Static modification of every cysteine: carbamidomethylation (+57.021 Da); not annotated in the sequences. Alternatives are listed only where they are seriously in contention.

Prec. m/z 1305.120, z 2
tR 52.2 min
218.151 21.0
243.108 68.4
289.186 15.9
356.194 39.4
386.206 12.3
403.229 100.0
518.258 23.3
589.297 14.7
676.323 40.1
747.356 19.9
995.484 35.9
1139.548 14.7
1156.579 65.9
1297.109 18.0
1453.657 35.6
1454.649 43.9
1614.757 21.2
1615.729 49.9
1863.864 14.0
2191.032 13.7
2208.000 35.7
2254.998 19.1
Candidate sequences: {"QNIPVFERGDGAASGDTFASADNAAK": "90%"}
PTMs: none
Intensity explained: 79%
Backbone bonds with an ion: 11 of 25
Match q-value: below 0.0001
Precursor neutral mass: 2608.225 Da
Residues the ladder does not order: Q1-N2, P4-D10, G11-D16, T17-F18, A25-K26
Explained peaks: 218.15: y2 | 243.11: b2 | 289.19: y3 | 356.19: b3 | 386.21: y4-NH3 | 403.23: y4 | 518.26: y5 | 589.30: y6 | 676.32: y7 | 747.36: y8 | 995.48: y10 | 1139.55: b10-NH3 | 1156.58: b10 | 1453.66: y16 | 1454.65: y16 13C | 1614.76: b16

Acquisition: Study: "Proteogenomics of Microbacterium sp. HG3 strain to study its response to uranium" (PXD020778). Organism: Microbacterium sp. Proteins were subjected to digestion with trypsin. Instrument for these spectra: Q Exactive HF.